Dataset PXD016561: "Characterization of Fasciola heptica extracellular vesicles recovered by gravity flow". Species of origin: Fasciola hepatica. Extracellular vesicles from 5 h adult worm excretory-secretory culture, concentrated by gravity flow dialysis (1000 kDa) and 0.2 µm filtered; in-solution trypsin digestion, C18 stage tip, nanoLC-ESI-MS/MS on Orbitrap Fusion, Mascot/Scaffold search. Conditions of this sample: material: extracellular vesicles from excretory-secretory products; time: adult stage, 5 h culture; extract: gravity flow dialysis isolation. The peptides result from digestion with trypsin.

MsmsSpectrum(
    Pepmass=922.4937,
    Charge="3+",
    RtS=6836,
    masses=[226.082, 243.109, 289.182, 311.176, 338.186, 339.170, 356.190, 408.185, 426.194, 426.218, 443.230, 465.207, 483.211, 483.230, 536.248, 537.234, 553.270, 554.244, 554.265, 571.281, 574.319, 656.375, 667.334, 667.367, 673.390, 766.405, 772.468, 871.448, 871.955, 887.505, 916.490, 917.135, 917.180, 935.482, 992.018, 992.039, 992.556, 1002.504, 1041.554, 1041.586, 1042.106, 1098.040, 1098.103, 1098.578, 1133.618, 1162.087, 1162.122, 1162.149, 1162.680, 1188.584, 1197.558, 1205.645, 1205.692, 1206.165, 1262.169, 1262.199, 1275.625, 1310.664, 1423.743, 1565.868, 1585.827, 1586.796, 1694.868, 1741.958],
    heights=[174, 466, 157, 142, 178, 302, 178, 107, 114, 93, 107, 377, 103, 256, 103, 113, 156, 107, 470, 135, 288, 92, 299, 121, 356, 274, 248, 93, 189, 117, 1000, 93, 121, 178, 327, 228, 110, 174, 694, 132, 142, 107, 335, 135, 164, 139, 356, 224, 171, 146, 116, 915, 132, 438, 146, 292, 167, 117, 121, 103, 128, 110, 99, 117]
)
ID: QNLSGAIVIQRPNVSWDDVVGLDAAK 99%
Modifications: none | Elemental formula: C121H197N35O39 | Mass error: +3.1 ppm | Share of listed intensity explained: 66% | Bonds covered: 16 of 25 | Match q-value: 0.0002 | Source protein: Vacuolar protein-sorting-associated protein 4 (D915_001141, A0A4E0RIW6) | Measured neutral mass: 2764.459 Da
Peak assignments: y3 289.182 | y6 574.319 | y7 673.390 | y8 772.468 | y10 1002.504 | y11 1188.584 | y12 1275.625 | y16++ 871.448 | y17++ 935.482 | y18++ 992.018 | y19++ 1041.554 | y20++ 1098.103 | y21++ 1133.618 | y22++ 1162.122 | y23++ 1205.645 | y24++ 1262.169 | b2 243.109 | b3 356.190 | b4 443.230 | b6 571.281 | y25-NH3++ 1310.664 | b2-NH3 226.082 | b3-H2O 338.186 | b3-NH3 339.170 | b4-NH3 426.194 | b5-NH3 483.211 | b6-H2O 553.270 | b6-NH3 554.265 | b7-NH3 667.334 | b8-NH3 766.405 | b11-H2O 1162.680 | p-H2O+++ 916.490 | y16++ iso1 871.955